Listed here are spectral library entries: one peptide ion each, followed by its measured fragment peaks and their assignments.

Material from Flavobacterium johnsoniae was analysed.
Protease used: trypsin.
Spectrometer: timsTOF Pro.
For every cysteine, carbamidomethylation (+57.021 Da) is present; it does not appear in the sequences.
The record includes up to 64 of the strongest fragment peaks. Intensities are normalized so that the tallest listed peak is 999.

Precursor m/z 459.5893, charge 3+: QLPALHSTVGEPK
227.139	186	y2-17
244.161	851	y2
251.150	280	?
282.176	303	?
295.159	214	?
311.169	173	?
321.692	227	b6-18^2
357.155	186	?
371.194	224	?
372.172	438	?
373.201	214	y3
376.245	184	?
382.236	217	?
391.242	418	?
396.210	199	?
409.217	189	ALHS internal
412.236	143	?
418.720	191	y8-18^2
430.230	278	y4
454.230	178	?
461.767	191	?
505.313	150	b5-18
507.272	145	?
520.276	212	?
521.279	349	?
540.224	201	?
540.268	364	?
547.332	176	?
550.753	212	?
558.806	574	?
562.296	145	?
568.301	984	y11^2
581.285	150	?
581.785	550	?
590.291	158	?
591.327	155	?
611.285	586	?
613.267	158	?
615.846	166	y12-18^2
625.353	199	?
630.343	178	y6
653.348	859	?
685.276	278	?
706.382	884	?
710.359	158	?
717.380	918	y7
724.358	660	?
726.342	166	?
741.407	173	?
763.407	173	?
783.438	441	?
790.394	851	?
790.409	999	?
854.436	703	y8
864.446	181	?
865.448	240	?
892.417	288	?
892.460	240	?
893.456	382	?
928.460	222	?
930.511	145	b9-17
969.486	189	?
987.536	173	b10-17
1261.618	418	?
Probability correct: 0.99

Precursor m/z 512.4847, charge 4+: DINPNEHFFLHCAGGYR
224.099	77	?
257.136	280	?
338.180	76	y2
340.120	87	?
341.147	194	?
346.112	80	?
364.119	138	?
380.211	123	?
381.147	75	NEH internal
400.188	128	?
415.173	86	?
424.736	110	?
434.230	85	?
435.203	90	y4-17
452.222	102	y4
454.230	77	?
454.716	135	?
455.192	90	?
463.715	116	?
467.724	97	?
471.244	148	?
505.266	102	?
523.261	724	y5
538.291	150	?
556.284	143	?
563.250	115	?
569.468	146	?
575.208	90	?
575.910	89	?
581.919	142	?
582.756	118	?
589.918	150	?
592.271	102	?
601.272	138	?
601.604	199	?
602.235	76	?
607.282	102	?
621.329	209	?
625.274	116	PNEHF internal
650.355	73	?
664.329	99	?
674.318	185	b11-17^2
675.284	120	?
681.441	87	?
682.814	79	b11^2
683.296	618	b6
735.387	125	?
739.421	83	?
772.338	202	PNEHFF internal
785.471	76	?
786.468	178	?
796.864	75	?
799.370	404	?
800.359	102	?
800.838	138	?
820.348	999	b7
825.451	80	?
830.413	82	?
848.450	202	?
910.506	171	?
914.442	100	?
923.424	75	?
933.438	130	y8
1704.770	866	y14
Probability correct: 0.99

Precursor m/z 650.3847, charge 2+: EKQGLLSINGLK
240.132	321	b2-18
317.223	72	y3
350.175	128	?
369.223	48	?
369.999	41	?
386.199	216	b3
395.230	123	?
415.231	75	a4
424.152	76	?
431.258	49	y4
437.257	49	?
443.155	56	?
443.221	86	b4
487.297	119	?
526.158	63	?
527.314	42	y5-17
528.227	55	?
528.325	82	?
538.286	70	?
538.308	42	b5-18
544.332	72	?
544.347	70	y5
556.308	61	b5
569.347	96	?
581.327	78	?
585.335	68	?
585.749	44	?
586.308	86	?
586.366	67	?
601.373	53	?
631.371	587	y6
631.848	86	?
632.872	63	?
639.286	72	?
641.381	75	prec-18^2
641.546	59	?
641.790	121	?
641.871	81	prec-17^2
641.888	183	?
643.850	76	?
671.413	46	?
683.903	81	?
714.501	108	?
722.400	78	?
727.435	60	y7-17
744.458	244	y7
746.413	81	?
760.413	49	?
778.408	53	?
791.375	46	?
857.548	184	y8
869.504	59	b8
914.569	487	y9
916.829	45	?
925.446	74	?
940.478	59	?
1025.600	46	y10-17
1028.609	71	?
1042.627	363	y10
1056.469	52	?
1059.652	46	?
1085.660	42	?
1300.765	999	?
1301.693	209	?
Probability correct: 0.99